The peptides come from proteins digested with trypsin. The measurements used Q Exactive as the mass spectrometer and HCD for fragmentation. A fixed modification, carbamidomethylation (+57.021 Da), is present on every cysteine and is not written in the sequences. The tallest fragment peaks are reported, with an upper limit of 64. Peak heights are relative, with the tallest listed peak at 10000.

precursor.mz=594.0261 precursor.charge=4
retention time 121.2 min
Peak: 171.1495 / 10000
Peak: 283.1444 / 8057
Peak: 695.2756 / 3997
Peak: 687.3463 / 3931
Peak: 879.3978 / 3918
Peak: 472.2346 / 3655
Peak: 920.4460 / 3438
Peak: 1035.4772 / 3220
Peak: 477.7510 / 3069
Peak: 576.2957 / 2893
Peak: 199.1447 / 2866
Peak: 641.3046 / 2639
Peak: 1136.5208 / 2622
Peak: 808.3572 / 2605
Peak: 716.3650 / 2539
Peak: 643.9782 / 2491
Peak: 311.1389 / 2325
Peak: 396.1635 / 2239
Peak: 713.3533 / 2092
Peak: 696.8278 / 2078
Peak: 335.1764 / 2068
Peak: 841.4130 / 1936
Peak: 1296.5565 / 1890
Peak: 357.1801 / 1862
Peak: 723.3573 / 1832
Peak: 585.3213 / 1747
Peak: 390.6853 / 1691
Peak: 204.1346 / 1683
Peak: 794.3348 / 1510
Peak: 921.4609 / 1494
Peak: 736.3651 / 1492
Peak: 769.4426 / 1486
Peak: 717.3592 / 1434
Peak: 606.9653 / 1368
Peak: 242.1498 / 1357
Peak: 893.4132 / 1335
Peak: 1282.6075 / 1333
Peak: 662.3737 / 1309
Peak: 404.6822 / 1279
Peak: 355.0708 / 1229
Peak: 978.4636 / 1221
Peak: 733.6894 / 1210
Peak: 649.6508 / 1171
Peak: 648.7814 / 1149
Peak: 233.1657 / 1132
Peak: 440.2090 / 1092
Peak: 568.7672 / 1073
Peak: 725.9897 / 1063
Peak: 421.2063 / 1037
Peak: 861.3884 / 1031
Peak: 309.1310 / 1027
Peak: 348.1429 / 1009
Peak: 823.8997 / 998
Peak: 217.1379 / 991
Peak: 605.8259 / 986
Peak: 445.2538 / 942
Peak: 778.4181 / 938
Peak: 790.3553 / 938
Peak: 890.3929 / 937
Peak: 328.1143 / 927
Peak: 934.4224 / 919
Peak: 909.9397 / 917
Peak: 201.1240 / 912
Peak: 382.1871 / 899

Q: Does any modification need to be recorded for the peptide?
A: Nope.

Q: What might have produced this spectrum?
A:
1) VVGGGHSPSDIACTDGFMIHMGK 99%

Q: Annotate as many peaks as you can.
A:
171.1495  a(2)
472.2346  y(4)
920.4460  y(8)
1035.4772  y(9)
576.2957  b(7)-H2O
199.1447  b(2)
1136.5208  y(10)
716.3650  y(6)
335.1764  y(3)
1296.5565  y(11)
585.3213  y(5)
204.1346  y(2)
893.4132  b(10)
648.7814  y(11)++
568.7672  y(10)++
309.1310  internal-GGGH
890.3929  y(16)++

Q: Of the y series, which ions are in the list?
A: y2, y3, y4, y5, y6, y8, y9, y10, y11 and y16.